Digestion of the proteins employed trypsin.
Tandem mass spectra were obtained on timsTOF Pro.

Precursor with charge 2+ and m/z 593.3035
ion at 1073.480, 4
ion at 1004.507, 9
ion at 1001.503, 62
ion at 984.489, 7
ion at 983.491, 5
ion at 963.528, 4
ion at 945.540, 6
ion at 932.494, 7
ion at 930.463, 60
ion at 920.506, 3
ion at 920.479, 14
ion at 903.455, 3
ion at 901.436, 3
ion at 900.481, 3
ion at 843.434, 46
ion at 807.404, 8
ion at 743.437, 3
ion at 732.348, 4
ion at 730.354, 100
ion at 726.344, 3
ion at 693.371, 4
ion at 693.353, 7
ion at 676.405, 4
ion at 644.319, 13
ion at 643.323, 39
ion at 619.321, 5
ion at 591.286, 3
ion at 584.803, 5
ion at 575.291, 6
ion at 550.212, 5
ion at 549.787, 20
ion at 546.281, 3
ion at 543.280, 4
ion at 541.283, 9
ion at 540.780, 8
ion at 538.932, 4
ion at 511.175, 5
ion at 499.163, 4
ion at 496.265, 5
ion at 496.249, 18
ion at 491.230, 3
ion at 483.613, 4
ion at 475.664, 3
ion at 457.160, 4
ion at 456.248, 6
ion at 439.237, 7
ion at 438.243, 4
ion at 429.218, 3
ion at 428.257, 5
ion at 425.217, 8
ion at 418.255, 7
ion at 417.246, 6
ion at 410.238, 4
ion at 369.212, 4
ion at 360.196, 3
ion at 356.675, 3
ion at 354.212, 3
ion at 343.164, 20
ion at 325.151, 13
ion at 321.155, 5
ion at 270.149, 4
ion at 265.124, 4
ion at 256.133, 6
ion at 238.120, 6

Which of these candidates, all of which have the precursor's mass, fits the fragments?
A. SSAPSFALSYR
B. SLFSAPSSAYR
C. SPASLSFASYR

C, that is, SPASLSFASYR. Tally of matched b and y ions: 4 for A, 2 for B and 12 for C.

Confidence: confident
Fragment matches:
- 730.354: y6+
- 1001.503: y9+
- 930.463: y8+
- 843.434: y7+
- 643.323: y5+
- 343.164: b4+
- 549.787: y10++
- 496.249: y4+
- 325.151: b4-H2O+
- 541.283: y10-H2O++ 13C
- 425.217: y3+
- 540.780: y10-H2O++
- 984.489: y9-NH3+
- 256.133: b3+
- 456.248: b5+
- 238.120: b3-H2O+
- 321.155: y2-NH3+
- 983.491: y9-H2O+
- 438.243: b5-H2O+
- 543.280: b6+
- 356.675: y6-H2O++